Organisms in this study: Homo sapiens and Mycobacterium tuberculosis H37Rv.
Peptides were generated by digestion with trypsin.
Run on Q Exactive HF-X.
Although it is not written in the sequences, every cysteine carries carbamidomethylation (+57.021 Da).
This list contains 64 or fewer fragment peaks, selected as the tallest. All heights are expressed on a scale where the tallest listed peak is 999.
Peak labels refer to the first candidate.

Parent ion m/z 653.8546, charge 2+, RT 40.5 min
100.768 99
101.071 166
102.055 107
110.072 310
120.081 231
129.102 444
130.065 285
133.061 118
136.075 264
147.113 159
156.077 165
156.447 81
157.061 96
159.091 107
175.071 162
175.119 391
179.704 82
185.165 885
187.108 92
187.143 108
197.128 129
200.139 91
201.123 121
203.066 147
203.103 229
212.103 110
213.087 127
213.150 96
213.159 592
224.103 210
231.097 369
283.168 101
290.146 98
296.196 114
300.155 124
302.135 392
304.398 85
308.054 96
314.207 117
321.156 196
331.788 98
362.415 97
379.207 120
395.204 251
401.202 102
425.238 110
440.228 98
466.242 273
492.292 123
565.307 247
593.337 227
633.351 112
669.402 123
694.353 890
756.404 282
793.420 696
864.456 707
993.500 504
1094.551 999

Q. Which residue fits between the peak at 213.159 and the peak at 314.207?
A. gap=101.048; residue=threonine (T); residue mass=101.048

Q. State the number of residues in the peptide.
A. Number of residues: 12.

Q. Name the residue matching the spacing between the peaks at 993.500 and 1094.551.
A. Difference 101.051, in line with threonine (T) (residue mass 101.048).

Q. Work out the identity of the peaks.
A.
102.06,imm. E
136.08,imm. Y
175.12,y1
185.17,a2
203.10,internal-TE-CO
213.09,internal-TE-H2O
213.16,b2
231.10,internal-TE
296.20,b3-H2O
300.16,internal-EAV
302.14,internal-TEA
314.21,b3
321.16,y2-NH3
395.20,y3
401.20,internal-TEAV
425.24,b4-H2O
466.24,y4
565.31,y5
694.35,y6
793.42,y7
864.46,y8
993.50,y9
1094.55,y10

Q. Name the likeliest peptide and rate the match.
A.
1. VLTEAVEVAGYR | 99%

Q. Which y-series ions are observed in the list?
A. y1, y3, y4, y5, y6, y7, y8, y9 and y10.

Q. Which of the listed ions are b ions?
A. b2 and b3.

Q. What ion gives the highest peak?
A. The peak at m/z 1094.551 is the ion y10, which here means the last 10 residues (TEAVEVAGYR), charge 1+.